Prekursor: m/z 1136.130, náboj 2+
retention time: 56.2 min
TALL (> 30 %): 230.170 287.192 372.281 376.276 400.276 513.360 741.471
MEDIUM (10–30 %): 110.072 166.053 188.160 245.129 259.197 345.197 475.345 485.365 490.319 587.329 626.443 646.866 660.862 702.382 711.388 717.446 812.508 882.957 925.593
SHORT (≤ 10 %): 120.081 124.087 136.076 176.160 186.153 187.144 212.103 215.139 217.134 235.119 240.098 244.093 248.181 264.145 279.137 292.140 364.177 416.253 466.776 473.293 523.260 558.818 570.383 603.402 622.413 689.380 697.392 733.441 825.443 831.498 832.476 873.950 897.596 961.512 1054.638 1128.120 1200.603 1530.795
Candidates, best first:
1) [TMT6plex]-GIILDALEQQEDNINK[TMT6plex] | confident, 99%
Theoretical neutral mass: 2270.2524 Da; Backbone bonds with an ion: 14 of 15; Protein's organism: Mus musculus; Peptide ends: one end was not made by the enzyme; Stretches of unproven order: none
Peak labels:
* 230.170 = whole tag
* 259.197 = a1
* 287.192 = b1
* 372.281 = a2
* 376.276 = y1
* 400.276 = b2
* 473.293 = y2-NH3
* 485.365 = a3
* 490.319 = y2
* 513.360 = b3
* 603.402 = y3
* 626.443 = b4
* 717.446 = y4
* 741.471 = b5
* 812.508 = b6
* 832.476 = y5
* 897.596 = a7
* 925.593 = b7
* 961.512 = y6
* 1054.638 = b8
* 1200.603 = y8-NH3
* 1530.795 = y11

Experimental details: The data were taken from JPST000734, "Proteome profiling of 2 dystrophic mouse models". The sample was taken from Mus musculus. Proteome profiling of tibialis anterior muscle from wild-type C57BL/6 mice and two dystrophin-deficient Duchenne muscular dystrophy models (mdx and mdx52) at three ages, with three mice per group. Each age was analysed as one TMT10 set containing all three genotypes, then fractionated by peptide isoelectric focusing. Experimental condition: strain: C57BL/6 background; material: tibialis anterior muscle; health: mixed: healthy and Duchenne muscular dystrophy models; multiplexed genotypes: wild type, mdx, mdx52 (3 mice each); fraction: IEF fraction 15. Digestion enzyme: trypsin. Measured on Q Exactive (HCD).